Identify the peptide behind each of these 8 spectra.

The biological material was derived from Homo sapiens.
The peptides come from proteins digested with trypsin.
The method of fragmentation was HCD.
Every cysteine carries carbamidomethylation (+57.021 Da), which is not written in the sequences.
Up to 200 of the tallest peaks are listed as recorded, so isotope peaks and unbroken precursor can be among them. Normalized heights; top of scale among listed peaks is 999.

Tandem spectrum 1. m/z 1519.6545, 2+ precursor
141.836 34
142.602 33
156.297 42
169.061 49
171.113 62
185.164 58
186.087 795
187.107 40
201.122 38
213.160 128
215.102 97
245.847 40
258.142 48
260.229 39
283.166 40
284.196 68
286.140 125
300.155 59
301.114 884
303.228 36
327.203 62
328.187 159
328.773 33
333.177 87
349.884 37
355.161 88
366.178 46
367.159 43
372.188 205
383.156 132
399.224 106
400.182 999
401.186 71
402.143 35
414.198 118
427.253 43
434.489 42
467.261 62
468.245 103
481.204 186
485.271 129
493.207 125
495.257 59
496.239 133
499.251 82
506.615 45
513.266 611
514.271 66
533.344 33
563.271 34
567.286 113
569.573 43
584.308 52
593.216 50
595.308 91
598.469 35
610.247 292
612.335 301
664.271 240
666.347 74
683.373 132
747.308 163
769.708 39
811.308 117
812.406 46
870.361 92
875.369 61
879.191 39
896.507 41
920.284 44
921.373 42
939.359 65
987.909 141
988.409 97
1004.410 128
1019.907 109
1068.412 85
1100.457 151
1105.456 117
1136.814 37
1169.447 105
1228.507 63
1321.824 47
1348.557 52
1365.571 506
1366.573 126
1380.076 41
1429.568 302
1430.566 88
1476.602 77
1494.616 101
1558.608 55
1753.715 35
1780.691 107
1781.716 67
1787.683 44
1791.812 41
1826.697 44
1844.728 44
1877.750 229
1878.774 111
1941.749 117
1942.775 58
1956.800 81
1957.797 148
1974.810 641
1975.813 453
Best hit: NADVLVAESTPPGNDEPYTEQM(+15.99)GNCGEK (confidence 99%)
Mods: oxidation on M22
Intensity explained: 79%
Source protein: Calcium-activated chloride channel regulator 1 (CLCA1, A8K7I4)
Species: Homo sapiens
Residues the ladder does not order: N1-A2, S9-T10, P12-G13, N14-D15, P17-Y18, G23-N24, G26-K28
Fragment assignments: 400.182 -> b4; 301.114 -> b3; 186.087 -> b2; 1974.810 -> y18-CH4SO; 513.266 -> b5; 1365.571 -> y12-CH4SO; 1975.813 -> y18-CH4SO iso1; 1429.568 -> y12; 612.335 -> b6; 610.247 -> internal-PPGNDE; 664.271 -> y6; 1877.750 -> y17-CH4SO; 372.188 -> a4; 481.204 -> internal-PPGND; 747.308 -> y7-CH4SO; 328.187 -> internal-DVL; 987.909 -> y18-CH4SO++; 496.239 -> b5-NH3; 383.156 -> b4-NH3; 683.373 -> b7; 485.271 -> a5; 213.160 -> internal-VL; 1004.410 -> y9-CH4SO; 1366.573 -> y12-CH4SO iso1; 286.140 -> internal-ADV; 493.207 -> y4; 1105.456 -> y10-CH4SO; 811.308 -> y7; 1941.749 -> y17; 1019.907 -> y18++; 399.224 -> internal-ADVL; 1169.447 -> y10; 1494.616 -> y13-CH4SO; 215.102 -> internal-DV; 988.409 -> y18-CH4SO++ iso1; 595.308 -> b6-NH3; 1430.566 -> y12 iso1; 333.177 -> y3; 1068.412 -> y9; 666.347 -> b7-NH3; 401.186 -> b4 iso1; 284.196 -> internal-LVA; 514.271 -> b5 iso1; 939.359 -> y8; 171.113 -> internal-VA; 875.369 -> y8-CH4SO; 495.257 -> b5-H2O; 300.155 -> internal-VAE; 185.164 -> internal-VL-CO; 1558.608 -> y13; 169.061 -> b2-NH3; 258.142 -> y2-H2O; 812.406 -> b8; 366.178 -> internal-PPGN; 1787.683 -> y15; 1826.697 -> y16-H2O; 427.253 -> internal-DVLV; 187.107 -> internal-DV-CO

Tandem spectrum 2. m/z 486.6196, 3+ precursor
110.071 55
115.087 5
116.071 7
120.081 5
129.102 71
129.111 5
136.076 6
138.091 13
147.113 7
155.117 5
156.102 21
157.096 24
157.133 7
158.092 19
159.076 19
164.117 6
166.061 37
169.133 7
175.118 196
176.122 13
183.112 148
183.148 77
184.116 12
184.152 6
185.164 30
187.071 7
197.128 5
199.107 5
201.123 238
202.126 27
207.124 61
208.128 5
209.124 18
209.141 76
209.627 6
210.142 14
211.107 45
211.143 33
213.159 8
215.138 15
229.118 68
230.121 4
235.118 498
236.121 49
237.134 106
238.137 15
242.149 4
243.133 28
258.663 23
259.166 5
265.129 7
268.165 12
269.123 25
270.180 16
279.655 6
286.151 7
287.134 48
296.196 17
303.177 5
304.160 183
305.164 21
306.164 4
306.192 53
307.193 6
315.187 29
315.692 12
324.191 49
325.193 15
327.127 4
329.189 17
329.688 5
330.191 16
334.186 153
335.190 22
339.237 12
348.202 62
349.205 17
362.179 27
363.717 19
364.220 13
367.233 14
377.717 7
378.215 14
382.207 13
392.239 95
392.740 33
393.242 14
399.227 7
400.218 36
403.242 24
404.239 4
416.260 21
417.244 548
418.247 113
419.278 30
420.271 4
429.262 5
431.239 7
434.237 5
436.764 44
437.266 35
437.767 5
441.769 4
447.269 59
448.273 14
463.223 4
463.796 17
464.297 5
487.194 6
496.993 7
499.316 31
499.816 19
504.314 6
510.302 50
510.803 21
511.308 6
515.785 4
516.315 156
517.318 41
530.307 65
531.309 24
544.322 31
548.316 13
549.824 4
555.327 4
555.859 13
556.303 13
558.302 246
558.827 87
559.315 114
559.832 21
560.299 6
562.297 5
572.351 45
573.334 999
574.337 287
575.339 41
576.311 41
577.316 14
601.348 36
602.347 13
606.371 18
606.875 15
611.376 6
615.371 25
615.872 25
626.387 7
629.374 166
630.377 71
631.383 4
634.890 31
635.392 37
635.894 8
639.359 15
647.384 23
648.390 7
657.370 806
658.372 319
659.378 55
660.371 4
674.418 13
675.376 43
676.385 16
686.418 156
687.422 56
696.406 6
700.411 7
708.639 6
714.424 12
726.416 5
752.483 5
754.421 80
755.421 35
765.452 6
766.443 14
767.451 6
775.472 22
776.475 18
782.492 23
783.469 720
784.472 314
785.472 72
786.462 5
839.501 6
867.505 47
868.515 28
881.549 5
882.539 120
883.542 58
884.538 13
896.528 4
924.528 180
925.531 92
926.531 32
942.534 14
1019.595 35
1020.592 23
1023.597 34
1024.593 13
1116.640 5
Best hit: EVLPHVPLGVIQ(+0.98)R (confidence 99%)
Mods: deamidation on Q12
Intensity explained: 84%
Source protein: Lipid droplet-regulating VLDL assembly factor AUP1 (AUP1, Q9Y679)
Species: Homo sapiens
Residues the ladder does not order: E1-V2
Fragment assignments: 573.334 -> y5; 657.370 -> b6-H2O; 783.469 -> y7; 417.244 -> y3; 235.118 -> internal-PH; 658.372 -> b6-H2O iso1; 784.472 -> y7 iso1; 574.337 -> y5 iso1; 558.302 -> b5-H2O; 201.123 -> a2; 175.118 -> y1; 304.160 -> y2; 924.528 -> b9-H2O; 516.315 -> y4; 686.418 -> y6; 334.186 -> internal-PHV; 882.539 -> y8; 418.247 -> y3 iso1; 237.134 -> internal-HV; 392.239 -> y7++; 925.531 -> b9-H2O iso1; 558.827 -> y10++; 754.421 -> b7-H2O; 183.148 -> internal-LP-CO; 209.141 -> internal-HV-CO; 785.472 -> y7 iso2; 129.102 -> internal-GV-CO; 229.118 -> b2; 348.202 -> internal-LPH; 207.124 -> internal-PH-CO; 447.269 -> internal-VLPH; 883.542 -> y8 iso1; 687.422 -> y6 iso1; 110.071 -> imm H; 659.378 -> b6-H2O iso2; 510.302 -> y9++; 324.191 -> b3-H2O; 236.121 -> internal-PH iso1; 287.134 -> y2-NH3; 867.505 -> b8-H2O; 211.107 -> b2-H2O; 675.376 -> b6; 576.311 -> b5; 575.339 -> y5 iso2; 517.318 -> y4 iso1; 400.218 -> y3-NH3; 601.348 -> internal-PHVPLG; 1019.595 -> y9; 755.421 -> b7-H2O iso1; 1023.597 -> b10-H2O; 392.740 -> y7++ iso1; 211.143 -> internal-LP; 926.531 -> b9-H2O iso2; 544.322 -> internal-PHVPL; 185.164 -> internal-VL-CO; 243.133 -> internal-IQ(+0.98); 868.515 -> b8-H2O iso1; 202.126 -> a2 iso1; 615.371 -> y11++; 615.872 -> y11++ iso1; 157.096 -> internal-GV; 647.384 -> a6; 258.663 -> y4++; 1020.592 -> y9 iso1; 335.190 -> internal-PHV iso1; 510.803 -> y9++ iso1; 305.164 -> y2 iso1; 158.092 -> y1-NH3; 209.124 -> y3++; 329.189 -> b6-H2O++; 349.205 -> internal-LPH iso1; 676.385 -> b6 iso1; 270.180 -> internal-LGV; 215.138 -> internal-IQ(+0.98)-CO; 325.193 -> b3-H2O iso1; 238.137 -> internal-HV iso1; 448.273 -> internal-VLPH iso1; 393.242 -> y7++ iso2; 210.142 -> internal-HV-CO iso1; 367.233 -> internal-VPLG; 942.534 -> b9; 577.316 -> b5 iso1; 766.443 -> y7-NH3; 602.347 -> internal-PHVPLG iso1; 548.316 -> a5; 1024.593 -> b10-H2O iso1; 556.303 -> y5-NH3; 176.122 -> y1 iso1; 884.538 -> y8 iso2; 268.165 -> internal-PLG; 213.159 -> internal-VL; 377.717 -> b7-H2O++; 431.239 -> internal-PHVP; 286.151 -> y2-H2O; 648.390 -> a6 iso1; 169.133 -> internal-VP-CO; 209.627 -> y3++ iso1; 184.152 -> internal-LP-CO iso1; 767.451 -> y7-NH3 iso1; 511.308 -> y9++ iso2; 279.655 -> b5-H2O++; 1116.640 -> y10; 259.166 -> y4++ iso1; 329.688 -> b6-H2O++ iso1; 197.128 -> internal-VP; 208.128 -> internal-PH-CO iso1; 230.121 -> b2 iso1; 441.769 -> y8++

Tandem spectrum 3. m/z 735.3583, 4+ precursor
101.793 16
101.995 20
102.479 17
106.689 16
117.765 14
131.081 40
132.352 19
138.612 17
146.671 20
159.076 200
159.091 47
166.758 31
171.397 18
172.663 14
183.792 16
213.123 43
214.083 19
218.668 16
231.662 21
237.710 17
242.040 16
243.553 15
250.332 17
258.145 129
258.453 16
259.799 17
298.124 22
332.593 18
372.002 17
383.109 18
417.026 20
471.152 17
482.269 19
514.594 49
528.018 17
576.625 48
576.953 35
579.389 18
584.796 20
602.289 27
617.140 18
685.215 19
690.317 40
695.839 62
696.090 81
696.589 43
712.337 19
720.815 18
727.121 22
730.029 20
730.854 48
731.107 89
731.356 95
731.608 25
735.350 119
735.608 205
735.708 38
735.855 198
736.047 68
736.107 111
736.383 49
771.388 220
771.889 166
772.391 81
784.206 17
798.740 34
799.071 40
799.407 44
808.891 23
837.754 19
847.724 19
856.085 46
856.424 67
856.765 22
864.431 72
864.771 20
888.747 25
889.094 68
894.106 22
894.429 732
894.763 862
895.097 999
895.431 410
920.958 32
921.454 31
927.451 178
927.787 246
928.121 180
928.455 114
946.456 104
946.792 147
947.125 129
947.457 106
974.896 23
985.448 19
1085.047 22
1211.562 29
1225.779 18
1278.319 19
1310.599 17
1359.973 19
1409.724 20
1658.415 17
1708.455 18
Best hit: TGVN(+0.98)GDSRYFLWPLQHGTLHFCGFK (confidence 90%)
Mods: deamidation on N4
Intensity explained: 75%
Source protein: Ribosyldihydronicotinamide dehydrogenase [quinone] (NQO2, P16083)
Species: Homo sapiens
Residues the ladder does not order: G5-D6, S7-L11, P13-Q15, H16-K25
Fragment assignments: 895.097 -> y22+++ iso2; 894.763 -> y22+++ iso1; 894.429 -> y22+++; 895.431 -> y22+++ iso3; 927.787 -> y23+++ iso1; 771.388 -> y13++; 159.076 -> b2; 928.121 -> y23+++ iso2; 927.451 -> y23+++; 771.889 -> y13++ iso1; 946.792 -> y24+++ iso1; 947.125 -> y24+++ iso2; 258.145 -> b3; 928.455 -> y23+++ iso3; 947.457 -> y24+++ iso3; 946.456 -> y24+++; 731.356 -> prec-NH3++++ iso1; 731.107 -> prec-NH3++++; 772.391 -> y13++ iso2; 696.090 -> y23++++ iso1; 864.431 -> y14++; 856.424 -> y21+++ iso1; 695.839 -> y23++++; 514.594 -> y13+++; 730.854 -> prec-H2O++++; 576.625 -> y14+++; 159.091 -> imm W; 856.085 -> y21+++; 799.407 -> y19+++ iso2; 690.317 -> b12-H2O++; 799.071 -> y19+++ iso1; 131.081 -> a2; 798.740 -> y19+++; 1211.562 -> b11; 602.289 -> y10++; 731.608 -> prec-NH3++++ iso2; 856.765 -> y21+++ iso2

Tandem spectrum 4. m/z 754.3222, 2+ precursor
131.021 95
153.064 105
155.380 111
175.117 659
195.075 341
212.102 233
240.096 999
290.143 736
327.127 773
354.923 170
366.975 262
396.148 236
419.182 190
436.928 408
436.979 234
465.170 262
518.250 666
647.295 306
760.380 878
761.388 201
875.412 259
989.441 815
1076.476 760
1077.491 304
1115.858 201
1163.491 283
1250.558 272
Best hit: (+42.01)-TNSSSNDLEVEDR (confidence 99%)
Mods: acetylation on the N-terminus
Intensity explained: 72%
Source protein: Spindle and kinetochore-associated protein 3 (SKA3, Q8IX90)
Species: Homo sapiens
Residues the ladder does not order: T1-N2
Fragment assignments: 240.096 -> b2-H2O; 760.380 -> y6; 989.441 -> y8; 327.127 -> b3-H2O; 1076.476 -> y9; 290.143 -> y2; 518.250 -> y4; 175.117 -> y1; 647.295 -> y5; 1163.491 -> y10; 1250.558 -> y11; 875.412 -> y7; 761.388 -> y6 iso1; 419.182 -> y3

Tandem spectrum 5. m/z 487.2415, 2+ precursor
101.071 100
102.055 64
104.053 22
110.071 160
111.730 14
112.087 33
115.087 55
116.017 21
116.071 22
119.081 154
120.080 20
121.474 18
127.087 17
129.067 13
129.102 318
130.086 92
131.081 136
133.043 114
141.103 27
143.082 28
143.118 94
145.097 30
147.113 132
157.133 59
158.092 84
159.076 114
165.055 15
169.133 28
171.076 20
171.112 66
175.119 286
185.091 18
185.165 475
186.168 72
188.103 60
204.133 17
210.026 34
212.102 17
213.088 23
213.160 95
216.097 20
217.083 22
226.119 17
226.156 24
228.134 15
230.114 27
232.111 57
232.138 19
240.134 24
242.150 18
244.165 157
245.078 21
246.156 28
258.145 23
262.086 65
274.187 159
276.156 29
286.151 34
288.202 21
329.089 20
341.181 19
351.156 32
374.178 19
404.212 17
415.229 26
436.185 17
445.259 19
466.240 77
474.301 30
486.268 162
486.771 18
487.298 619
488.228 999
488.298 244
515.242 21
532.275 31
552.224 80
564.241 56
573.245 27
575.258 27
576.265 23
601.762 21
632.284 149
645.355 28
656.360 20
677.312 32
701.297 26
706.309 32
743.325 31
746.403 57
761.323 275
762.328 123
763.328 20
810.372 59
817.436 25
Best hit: VIQ(+0.98)GCGNPK (confidence 99%)
Mods: deamidation on Q3
Intensity explained: 29%
Source protein: Glypican-1 (GPC1, P35052)
Species: Homo sapiens
Residues the ladder does not order: V1-I2, G6-N7
Fragment assignments: 185.165 -> a2; 129.102 -> y1-H2O; 761.323 -> y7; 244.165 -> y2; 632.284 -> y6; 147.113 -> y1; 762.328 -> y7 iso1; 133.043 -> imm C(cam); 213.160 -> b2; 130.086 -> y1-NH3; 186.168 -> a2 iso1; 575.258 -> y5; 415.229 -> y4; 226.156 -> y2-H2O; 763.328 -> y7 iso2; 341.181 -> y3-NH3

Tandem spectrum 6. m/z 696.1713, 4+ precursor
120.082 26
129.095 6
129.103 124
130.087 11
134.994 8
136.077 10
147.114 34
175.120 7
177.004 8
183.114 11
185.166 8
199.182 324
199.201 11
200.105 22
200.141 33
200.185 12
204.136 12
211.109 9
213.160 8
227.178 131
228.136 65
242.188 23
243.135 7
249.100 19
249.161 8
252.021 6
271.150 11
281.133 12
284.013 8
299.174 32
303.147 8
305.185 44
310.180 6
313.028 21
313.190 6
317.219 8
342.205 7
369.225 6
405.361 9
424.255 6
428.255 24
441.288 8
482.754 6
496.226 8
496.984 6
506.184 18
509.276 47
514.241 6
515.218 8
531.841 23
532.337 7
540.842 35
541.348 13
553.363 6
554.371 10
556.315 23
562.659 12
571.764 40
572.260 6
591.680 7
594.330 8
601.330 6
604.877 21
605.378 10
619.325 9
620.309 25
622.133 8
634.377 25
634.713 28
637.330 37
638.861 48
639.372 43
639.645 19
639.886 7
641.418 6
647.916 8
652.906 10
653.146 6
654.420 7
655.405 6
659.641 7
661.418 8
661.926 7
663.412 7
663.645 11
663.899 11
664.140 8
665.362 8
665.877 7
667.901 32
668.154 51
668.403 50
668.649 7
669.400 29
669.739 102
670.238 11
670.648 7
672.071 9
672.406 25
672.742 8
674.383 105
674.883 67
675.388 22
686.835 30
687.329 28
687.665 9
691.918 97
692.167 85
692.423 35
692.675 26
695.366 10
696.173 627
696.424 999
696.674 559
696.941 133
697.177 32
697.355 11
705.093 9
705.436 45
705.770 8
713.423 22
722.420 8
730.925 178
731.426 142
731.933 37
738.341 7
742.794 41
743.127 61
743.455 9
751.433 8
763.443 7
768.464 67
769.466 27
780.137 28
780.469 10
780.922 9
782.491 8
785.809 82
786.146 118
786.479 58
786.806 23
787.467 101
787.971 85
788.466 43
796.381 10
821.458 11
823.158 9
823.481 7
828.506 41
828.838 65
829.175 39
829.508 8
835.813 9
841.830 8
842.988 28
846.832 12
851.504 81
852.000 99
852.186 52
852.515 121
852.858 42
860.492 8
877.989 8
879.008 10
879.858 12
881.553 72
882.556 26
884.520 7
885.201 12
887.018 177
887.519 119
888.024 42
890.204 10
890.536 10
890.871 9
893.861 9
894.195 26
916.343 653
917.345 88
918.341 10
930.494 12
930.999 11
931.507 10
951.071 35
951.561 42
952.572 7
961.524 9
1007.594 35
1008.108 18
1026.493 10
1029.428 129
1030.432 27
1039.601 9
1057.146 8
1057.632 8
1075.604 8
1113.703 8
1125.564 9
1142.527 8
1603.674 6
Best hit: LNAKEIVLKAQILAGGRGKGVFNSGLK (confidence 99%)
Mods: none
Intensity explained: 64%
Source protein: Succinate--CoA ligase [GDP-forming] subunit beta, mitochondrial (SUCLG2, Q96I99)
Species: Homo sapiens
Residues the ladder does not order: G15-K19, G20-V21, F22-S24, G25-L26
Fragment assignments: 696.424 -> prec++++ iso1; 696.173 -> prec++++; 696.674 -> prec++++ iso2; 730.925 -> y15++; 887.018 -> y18++; 731.426 -> y15++ iso1; 129.103 -> y1-H2O; 852.515 -> y25+++ iso1; 887.519 -> y18++ iso1; 786.146 -> y23+++ iso1; 674.383 -> y14++; 787.467 -> y16++; 852.000 -> y17++ iso1; 691.918 -> prec-NH3++++; 692.167 -> prec-NH3++++ iso1; 787.971 -> y16++ iso1; 785.809 -> y23+++; 851.504 -> y17++; 881.553 -> b8; 768.464 -> b7; 674.883 -> y14++ iso1; 828.838 -> y24+++ iso1; 228.136 -> b2; 743.127 -> y22+++ iso1; 786.479 -> y23+++ iso2; 852.186 -> y25+++; 668.154 -> y26++++ iso1; 668.403 -> y26++++ iso2; 638.861 -> y13++; 788.466 -> y16++ iso2; 888.024 -> y18++ iso2; 742.794 -> y22+++; 828.506 -> y24+++; 829.175 -> y24+++ iso2; 731.933 -> y15++ iso2; 951.071 -> y19++; 540.842 -> b10++; 692.423 -> prec-NH3++++ iso2; 147.114 -> y1; 200.141 -> a2; 299.174 -> b3; 667.901 -> y26++++; 634.713 -> y19+++ iso1; 842.988 -> y17-NH3++; 769.466 -> b7 iso1; 882.556 -> b8 iso1; 692.675 -> prec-NH3++++ iso3; 120.082 -> imm F; 634.377 -> y19+++; 556.315 -> b5; 242.188 -> y2-H2O; 531.841 -> b10-H2O++; 675.388 -> y14++ iso2; 604.877 -> b11++; 541.348 -> b10++ iso1; 130.087 -> y1-NH3; 821.458 -> y8; 890.536 -> y26+++ iso1; 652.906 -> b12-NH3++; 605.378 -> b11++ iso1; 890.204 -> y26+++; 211.109 -> b2-NH3; 890.871 -> y26+++ iso2; 743.455 -> y22+++ iso2; 672.071 -> y20+++; 705.093 -> y21+++; 722.420 -> y15-NH3++; 1057.146 -> y21++; 751.433 -> b7-NH3; 441.288 -> internal-LKAQ; 665.362 -> y6; 317.219 -> y3; 829.508 -> y24+++ iso3; 661.418 -> b12++; 591.680 -> y18+++; 665.877 -> y14-NH3++; 668.649 -> y26++++ iso3; 661.926 -> b12++ iso1; 532.337 -> b10-H2O++ iso1; 342.205 -> internal-EIV; 313.190 -> internal-AQI

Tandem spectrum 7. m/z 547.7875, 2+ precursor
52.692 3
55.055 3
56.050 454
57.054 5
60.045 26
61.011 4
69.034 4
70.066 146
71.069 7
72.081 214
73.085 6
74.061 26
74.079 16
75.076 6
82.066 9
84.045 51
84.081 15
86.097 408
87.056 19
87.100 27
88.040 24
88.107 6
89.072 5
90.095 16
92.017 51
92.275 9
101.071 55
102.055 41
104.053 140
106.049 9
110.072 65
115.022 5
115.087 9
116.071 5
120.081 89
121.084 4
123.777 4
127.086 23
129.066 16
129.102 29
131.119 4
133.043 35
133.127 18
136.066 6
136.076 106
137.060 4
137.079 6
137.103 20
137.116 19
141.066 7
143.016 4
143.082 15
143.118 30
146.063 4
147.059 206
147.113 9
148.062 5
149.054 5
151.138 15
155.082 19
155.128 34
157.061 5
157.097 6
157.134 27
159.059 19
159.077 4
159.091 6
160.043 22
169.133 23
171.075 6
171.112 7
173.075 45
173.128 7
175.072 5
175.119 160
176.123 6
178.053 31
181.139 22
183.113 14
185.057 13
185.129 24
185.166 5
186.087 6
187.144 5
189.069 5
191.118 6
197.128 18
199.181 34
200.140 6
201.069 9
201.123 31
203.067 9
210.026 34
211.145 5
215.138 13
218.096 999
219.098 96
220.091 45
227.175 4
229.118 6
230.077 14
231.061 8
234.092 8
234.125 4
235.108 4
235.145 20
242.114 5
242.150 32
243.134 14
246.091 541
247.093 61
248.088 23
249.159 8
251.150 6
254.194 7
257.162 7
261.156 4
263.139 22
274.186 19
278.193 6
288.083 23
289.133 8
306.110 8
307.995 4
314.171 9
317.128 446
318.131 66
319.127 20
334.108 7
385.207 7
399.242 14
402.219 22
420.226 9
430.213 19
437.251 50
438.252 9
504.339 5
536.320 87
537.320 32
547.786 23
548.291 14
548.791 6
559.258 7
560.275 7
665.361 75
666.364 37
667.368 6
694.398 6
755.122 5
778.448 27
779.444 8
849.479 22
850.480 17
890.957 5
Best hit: (+43.01)-MAALEVYVR (confidence 99%)
Mods: carbamylation on the N-terminus
Intensity explained: 68%
Source protein: Acetyl-CoA carboxylase 1 (ACACA, Q13085)
Species: Homo sapiens
Residues the ladder does not order: M1-A2
Fragment assignments: 218.096 -> a2; 246.091 -> b2; 317.128 -> b3; 86.097 -> imm L/I; 72.081 -> imm V; 147.059 -> a1; 175.119 -> y1; 104.053 -> imm M; 136.076 -> imm Y; 219.098 -> a2 iso1; 536.320 -> y4; 665.361 -> y5; 318.131 -> b3 iso1; 247.093 -> b2 iso1; 84.045 -> imm E-H2O; 437.251 -> y3; 102.055 -> imm E; 666.364 -> y5 iso1; 537.320 -> y4 iso1; 201.123 -> internal-EV-CO; 778.448 -> y6; 87.100 -> imm L/I iso1; 157.134 -> internal-AL-CO; 185.129 -> internal-AL; 547.786 -> prec++; 849.479 -> y7; 402.219 -> a4; 263.139 -> internal-VY; 235.145 -> internal-VY-CO; 274.186 -> y2; 430.213 -> b4; 850.480 -> y7 iso1; 143.082 -> internal-AA; 243.134 -> internal-LE; 548.291 -> prec++ iso1; 215.138 -> internal-LE-CO; 314.171 -> internal-ALE; 420.226 -> y3-NH3; 438.252 -> y3 iso1; 115.087 -> internal-AA-CO; 289.133 -> a3; 779.444 -> y6 iso1; 559.258 -> b5; 385.207 -> internal-AALE; 257.162 -> y2-NH3; 548.791 -> prec++ iso2; 176.123 -> y1 iso1; 667.368 -> y5 iso2; 73.085 -> imm V iso1; 137.079 -> imm Y iso1; 229.118 -> internal-EV; 148.062 -> a1 iso1

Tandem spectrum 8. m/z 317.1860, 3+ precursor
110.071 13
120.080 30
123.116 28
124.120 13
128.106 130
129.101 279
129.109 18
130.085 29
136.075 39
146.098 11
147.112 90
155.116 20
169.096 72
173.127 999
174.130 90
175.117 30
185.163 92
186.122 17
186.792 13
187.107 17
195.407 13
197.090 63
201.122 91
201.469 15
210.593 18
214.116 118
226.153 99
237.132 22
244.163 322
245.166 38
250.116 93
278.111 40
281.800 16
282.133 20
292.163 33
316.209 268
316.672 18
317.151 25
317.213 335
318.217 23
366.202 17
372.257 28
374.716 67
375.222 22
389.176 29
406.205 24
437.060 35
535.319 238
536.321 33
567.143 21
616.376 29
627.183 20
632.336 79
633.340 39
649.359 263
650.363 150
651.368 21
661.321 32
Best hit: SIVNYKPK picked at isotope +1 (confidence 90%)
Mods: none
Intensity explained: 69%
Source protein: Alpha-actinin-1 (ACTN1, P12814)
Species: Homo sapiens
Residues the ladder does not order: S1-I2
Fragment assignments: 173.127 -> a2; 244.163 -> y2; 129.101 -> y1-H2O; 649.359 -> y5; 535.319 -> y4; 650.363 -> y5 iso1; 214.116 -> internal-VN; 226.153 -> y2-H2O; 250.116 -> internal-NY-CO; 201.122 -> b2; 147.112 -> y1; 174.130 -> a2 iso1; 632.336 -> y5-NH3; 374.716 -> y6++; 278.111 -> internal-NY; 633.340 -> y5-NH3 iso1; 136.075 -> imm Y; 245.166 -> y2 iso1; 292.163 -> internal-YK; 536.321 -> y4 iso1; 130.085 -> y1-NH3; 372.257 -> y3; 406.205 -> internal-NYK; 651.368 -> y5 iso2; 186.122 -> internal-VN-CO; 366.202 -> y6-NH3++